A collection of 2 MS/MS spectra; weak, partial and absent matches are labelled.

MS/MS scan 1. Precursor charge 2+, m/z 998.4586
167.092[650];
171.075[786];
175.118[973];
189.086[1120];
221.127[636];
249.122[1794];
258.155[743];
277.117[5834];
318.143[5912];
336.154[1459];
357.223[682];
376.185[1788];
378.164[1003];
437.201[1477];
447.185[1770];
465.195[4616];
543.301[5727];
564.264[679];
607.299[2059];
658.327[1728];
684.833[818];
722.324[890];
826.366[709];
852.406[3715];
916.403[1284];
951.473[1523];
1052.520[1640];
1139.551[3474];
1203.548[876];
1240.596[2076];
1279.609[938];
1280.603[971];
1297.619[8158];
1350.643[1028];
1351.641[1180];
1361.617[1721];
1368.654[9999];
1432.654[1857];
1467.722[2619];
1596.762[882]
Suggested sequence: STFEVAGTSTVH(cam)DWVM(ox)R
Match confidence: 65%
Competing matches: STFEVAGTSTVH(cam)DW(ox)VMR (25%)
Taxon: Flavobacterium johnsoniae; Neutral mass: 1994.903 Da
Peak identities, taking the likeliest candidate:
y1: 175.118
y4: 607.299
y5: 722.324
y6: 916.403
y9: 1203.548
y11: 1361.617
y12: 1432.654
b2: 189.086
b3: 336.154
b4: 465.195
b5: 564.264
y2-CH4SO: 258.155
y3-CH4SO: 357.223
y4-CH4SO: 543.301
y5-CH4SO: 658.327
y6-CH4SO: 852.406
y7-CH4SO: 951.473
y8-CH4SO: 1052.520
y9-CH4SO: 1139.551
y10-CH4SO: 1240.596
y11-CH4SO: 1297.619
y12-CH4SO: 1368.654
y13-CH4SO: 1467.722
y14-CH4SO: 1596.762
b2-H2O: 171.075
b3-H2O: 318.143
b4-H2O: 447.185
a4: 437.201
int(FEV): 376.185
int(TFE): 378.164

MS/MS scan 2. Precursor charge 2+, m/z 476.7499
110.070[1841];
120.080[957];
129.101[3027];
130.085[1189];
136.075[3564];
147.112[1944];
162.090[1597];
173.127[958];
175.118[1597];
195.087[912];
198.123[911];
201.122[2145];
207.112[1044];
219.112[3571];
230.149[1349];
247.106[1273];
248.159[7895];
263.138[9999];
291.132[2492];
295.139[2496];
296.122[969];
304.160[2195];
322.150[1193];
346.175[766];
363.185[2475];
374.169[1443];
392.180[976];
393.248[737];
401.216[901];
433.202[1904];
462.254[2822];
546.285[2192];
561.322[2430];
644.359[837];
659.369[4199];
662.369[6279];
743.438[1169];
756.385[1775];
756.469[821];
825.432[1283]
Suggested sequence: (+26)-TYTVVDTK
Match confidence: 80%
Neutral mass: 951.485 Da
Peak identities:
y1: 147.112
y2: 248.159
y3: 363.185
y4: 462.254
y5: 561.322
y6: 662.369
y7: 825.432
b2: 291.132
b3: 392.180
y1-H2O: 129.101
y1-NH3: 130.085
y2-H2O: 230.149
y6-H2O: 644.359
b3-H2O: 374.169
a2: 263.138
int(TV-CO): 173.127
int(TV): 201.122
immonium Y: 136.075

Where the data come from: The analysed material came from Flavobacterium johnsoniae UW101. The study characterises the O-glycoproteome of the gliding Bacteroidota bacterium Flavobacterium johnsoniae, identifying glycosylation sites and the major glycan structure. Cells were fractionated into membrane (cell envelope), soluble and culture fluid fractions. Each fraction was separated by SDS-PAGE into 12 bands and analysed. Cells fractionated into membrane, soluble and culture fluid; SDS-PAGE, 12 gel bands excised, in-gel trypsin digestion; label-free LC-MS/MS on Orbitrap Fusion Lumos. Experimental condition: strain: UW101; material: soluble fraction; extract: SDS-PAGE gel bands, trypsin digest. Protein cleavage by trypsin. Spectrometer: Orbitrap Fusion Lumos.